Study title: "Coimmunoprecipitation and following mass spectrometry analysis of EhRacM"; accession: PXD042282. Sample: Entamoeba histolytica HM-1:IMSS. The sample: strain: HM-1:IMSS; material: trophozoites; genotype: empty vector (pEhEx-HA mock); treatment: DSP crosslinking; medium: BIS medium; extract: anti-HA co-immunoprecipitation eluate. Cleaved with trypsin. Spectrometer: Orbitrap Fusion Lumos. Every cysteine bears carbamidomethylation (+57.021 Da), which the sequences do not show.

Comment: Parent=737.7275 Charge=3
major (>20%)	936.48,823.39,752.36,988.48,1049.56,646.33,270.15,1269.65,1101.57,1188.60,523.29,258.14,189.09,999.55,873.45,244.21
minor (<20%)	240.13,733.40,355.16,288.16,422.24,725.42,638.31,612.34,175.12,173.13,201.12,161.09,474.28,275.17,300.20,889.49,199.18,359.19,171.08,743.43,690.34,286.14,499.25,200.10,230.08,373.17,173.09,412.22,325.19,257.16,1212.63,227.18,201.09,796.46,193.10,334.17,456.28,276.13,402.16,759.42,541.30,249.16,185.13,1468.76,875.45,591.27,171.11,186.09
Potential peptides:
1. TSVAASLLAQGYILANDTFQK: 99%
Theoretical neutral mass: 2210.1583 Da
Mass error: +1.1 ppm
Matched intensity: 65%
Protein match: RNA-binding protein, putative (EHI_053170, C4M3D4)
Position in protein: 112-132
Measured neutral mass: 2210.161 Da
Stretches of unproven order: T1-S2, A5-L8, A9-Q10, Q20-K21
Annotated peaks: 161.09 -> a2; 171.08 -> b2-18; 171.11 -> internal-VA; 173.13 -> internal-SL-28; 185.13 -> internal-LA; 186.09 -> internal-QG; 189.09 -> b2; 199.18 -> internal-LL-28; 200.10 -> internal-AQ; 201.12 -> internal-SL; 227.18 -> internal-LL; 230.08 -> internal-ND; 257.16 -> y2-18; 258.14 -> y2-17; 270.15 -> b3-18; 275.17 -> y2; 276.13 -> internal-FQ; 288.16 -> b3; 334.17 -> internal-GYI; 359.19 -> b4; 402.16 -> internal-ANDT; 412.22 -> b5-18; 422.24 -> y3; 499.25 -> b6-18; 523.29 -> y4; 612.34 -> b7-18; 638.31 -> y5; 690.34 -> y12-18^2; 725.42 -> b8-18; 743.43 -> b8; 752.36 -> y6; 796.46 -> b9-18; 823.39 -> y7; 936.48 -> y8; 999.55 -> b11; 1049.56 -> y9; 1212.63 -> y10; 1269.65 -> y11